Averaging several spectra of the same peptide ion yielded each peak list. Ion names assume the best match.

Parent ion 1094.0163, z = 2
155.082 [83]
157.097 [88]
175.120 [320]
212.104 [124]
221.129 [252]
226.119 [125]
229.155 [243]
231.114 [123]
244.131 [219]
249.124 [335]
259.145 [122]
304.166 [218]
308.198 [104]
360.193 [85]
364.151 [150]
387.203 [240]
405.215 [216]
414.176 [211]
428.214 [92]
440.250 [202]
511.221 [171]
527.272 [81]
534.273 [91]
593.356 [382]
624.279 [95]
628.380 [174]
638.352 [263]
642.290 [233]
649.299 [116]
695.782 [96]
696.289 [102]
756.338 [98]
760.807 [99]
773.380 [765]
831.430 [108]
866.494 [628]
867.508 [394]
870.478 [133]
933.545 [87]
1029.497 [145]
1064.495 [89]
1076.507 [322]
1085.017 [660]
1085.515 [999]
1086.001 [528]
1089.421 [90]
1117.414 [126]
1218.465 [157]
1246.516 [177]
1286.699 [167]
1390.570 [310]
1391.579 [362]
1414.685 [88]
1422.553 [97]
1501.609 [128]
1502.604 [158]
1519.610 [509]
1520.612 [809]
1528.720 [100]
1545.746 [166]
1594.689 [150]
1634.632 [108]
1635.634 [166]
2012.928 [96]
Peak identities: [(175.120, "y1"), (249.124, "a2"), (364.151, "int(FTD)"), (414.176, "b3"), (527.272, "b4"), (534.273, "int(DYVR)"), (593.356, "y4"), (624.279, "b5-H2O"), (642.290, "b5"), (756.338, "b6"), (773.380, "y12++"), (1029.497, "y16++"), (1085.017, "precursor-H2O++"), (1085.515, "precursor-NH3++"), (1086.001, "precursor-NH3++ iso1"), (1414.685, "y11-NH3"), (1528.720, "y12-NH3"), (1545.746, "y12"), (1594.689, "b13"), (2012.928, "b16")]
Candidate: EFHLDNPSQYFTDYVRR
Confidence: 90%
Elemental formula: C99H139N27O30; From protein: Respiratory nitrate reductase 1 alpha chain (narG, P09152); Stretches of unproven order: F2-H3, P7-D13, Y14-R16

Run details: Origin (species): Escherichia coli. Fragmentation by HCD.